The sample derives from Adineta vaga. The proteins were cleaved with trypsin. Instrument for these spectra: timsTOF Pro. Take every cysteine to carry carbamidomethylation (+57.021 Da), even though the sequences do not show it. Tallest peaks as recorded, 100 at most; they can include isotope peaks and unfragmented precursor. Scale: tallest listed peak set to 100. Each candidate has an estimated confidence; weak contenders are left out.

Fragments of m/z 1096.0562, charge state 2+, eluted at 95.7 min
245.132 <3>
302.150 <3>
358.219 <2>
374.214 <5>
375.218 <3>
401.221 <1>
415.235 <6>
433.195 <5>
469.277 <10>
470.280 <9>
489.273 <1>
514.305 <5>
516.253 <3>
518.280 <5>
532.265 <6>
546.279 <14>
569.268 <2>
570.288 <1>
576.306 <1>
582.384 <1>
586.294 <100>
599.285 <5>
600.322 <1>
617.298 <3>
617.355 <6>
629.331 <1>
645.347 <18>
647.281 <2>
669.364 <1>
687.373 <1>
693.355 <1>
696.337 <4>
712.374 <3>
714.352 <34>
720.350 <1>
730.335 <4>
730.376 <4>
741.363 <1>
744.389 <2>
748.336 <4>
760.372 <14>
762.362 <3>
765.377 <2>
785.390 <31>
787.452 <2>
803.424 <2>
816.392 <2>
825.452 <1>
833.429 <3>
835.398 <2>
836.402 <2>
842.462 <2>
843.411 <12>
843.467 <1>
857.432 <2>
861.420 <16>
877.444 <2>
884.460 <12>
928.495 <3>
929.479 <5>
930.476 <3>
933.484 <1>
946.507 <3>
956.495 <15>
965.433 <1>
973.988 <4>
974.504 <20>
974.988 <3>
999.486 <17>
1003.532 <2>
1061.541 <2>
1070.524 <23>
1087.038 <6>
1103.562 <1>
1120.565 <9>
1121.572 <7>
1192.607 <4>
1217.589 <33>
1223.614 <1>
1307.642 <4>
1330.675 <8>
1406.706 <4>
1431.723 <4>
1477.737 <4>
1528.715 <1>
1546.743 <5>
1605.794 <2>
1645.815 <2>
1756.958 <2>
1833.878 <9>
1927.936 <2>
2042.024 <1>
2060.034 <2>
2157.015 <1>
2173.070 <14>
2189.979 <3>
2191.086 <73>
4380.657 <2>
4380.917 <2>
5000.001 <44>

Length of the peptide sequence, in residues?
It contains 20 residues.

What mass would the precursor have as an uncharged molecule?
Using (m/z − 1.00728) × 2, the mass is 2190.098 Da.

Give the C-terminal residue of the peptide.
It is arginine (R).

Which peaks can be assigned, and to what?
374.214 is y3 +QAR, 586.294 is y5 +PD, 714.352 is y6 +Q, 785.390 is y7 +A, 884.460 is y8 +V, 999.486 is y9 +D, 1070.524 is y10 +A, 1217.589 is y11 +F, 1330.675 is y12 +I, 1431.723 is y13 +T, 1546.743 is y14 +D, 1645.815 is y15 +V, 1833.878 is y17 +GM, 973.988 is y18++ +I, 2060.034 is y19 +L, 245.132 is b2 +ML, 358.219 is b3 +I, 415.235 is b4 +G, 546.279 is b5 +M, 645.347 is b6 +V, 760.372 is b7 +D, 861.420 is b8 +T, 974.504 is b9 +I, 1192.607 is b11 +FA, 1307.642 is b12 +D, 1406.706 is b13 +V, 1477.737 is b14 +A, 1605.794 is b15 +Q, 569.268 is y5-NH3, 696.337 is y6-H2O, 2042.024 is y19-H2O, 843.411 is b8-H2O, 956.495 is b9-H2O, 1103.562 is b10-H2O, 1927.936 is b18-H2O, 518.280 is a5, 833.429 is a8, 946.507 is a9, 1087.038 is parent-H2O++, 2191.086 is parent, 302.150 is internal IGM, 401.221 is internal IGMV

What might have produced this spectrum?
MLIGMVDTIFADVAQPDQAR
Probability correct: 0.99
Likely interfering peptide: FVLESMEEYGSEGLEDLLK/2 at m/z 1094.53, with 489.273 is b4, 576.306 is b5, 787.452 is y7, 965.433 is b8, 1003.532 is y9, 1223.614 is y11